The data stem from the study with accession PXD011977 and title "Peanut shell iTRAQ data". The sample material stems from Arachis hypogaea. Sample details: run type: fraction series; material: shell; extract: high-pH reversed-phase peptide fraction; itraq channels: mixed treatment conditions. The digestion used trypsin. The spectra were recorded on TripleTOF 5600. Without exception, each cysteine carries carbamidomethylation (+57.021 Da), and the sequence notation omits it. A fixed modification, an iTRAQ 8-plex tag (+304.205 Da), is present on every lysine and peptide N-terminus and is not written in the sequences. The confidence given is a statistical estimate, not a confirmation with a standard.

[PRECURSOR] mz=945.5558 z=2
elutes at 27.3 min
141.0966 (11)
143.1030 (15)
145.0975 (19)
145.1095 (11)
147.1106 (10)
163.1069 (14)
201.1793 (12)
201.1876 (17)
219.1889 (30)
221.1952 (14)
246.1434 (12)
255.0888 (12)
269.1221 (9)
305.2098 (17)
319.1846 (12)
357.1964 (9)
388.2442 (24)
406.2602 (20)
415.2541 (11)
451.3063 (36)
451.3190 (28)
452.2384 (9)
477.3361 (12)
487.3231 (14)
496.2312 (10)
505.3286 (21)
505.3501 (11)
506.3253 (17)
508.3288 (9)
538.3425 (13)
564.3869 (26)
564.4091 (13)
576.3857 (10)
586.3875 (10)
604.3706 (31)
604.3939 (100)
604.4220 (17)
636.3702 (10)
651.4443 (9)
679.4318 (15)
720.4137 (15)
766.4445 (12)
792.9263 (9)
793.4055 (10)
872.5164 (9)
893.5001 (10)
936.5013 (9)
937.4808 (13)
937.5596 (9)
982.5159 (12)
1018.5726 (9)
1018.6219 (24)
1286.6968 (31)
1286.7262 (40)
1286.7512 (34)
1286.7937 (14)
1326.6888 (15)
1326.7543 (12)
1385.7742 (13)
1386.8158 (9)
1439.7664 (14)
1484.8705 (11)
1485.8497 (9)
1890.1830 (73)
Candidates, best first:
  TVVPGNPLEDIK (99%)
Modifications: only the fixed ones
Formula: C71[13C]14H144N20[15N]2O25
Calculated mass: 1889.1083 Da
Error: -6.0 ppm
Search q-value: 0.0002
Residues whose order the peaks leave open: P4-N6, P7-E9
Peak annotations:
mz,ion
451.3190,y1
564.4091,y2
679.4318,y3
1018.6219,y6
1286.7262,y9
1484.8705,y11
406.2602,b1
505.3286,b2
604.3939,b3
872.5164,b6
487.3231,b2-18
586.3875,b3-18
477.3361,a2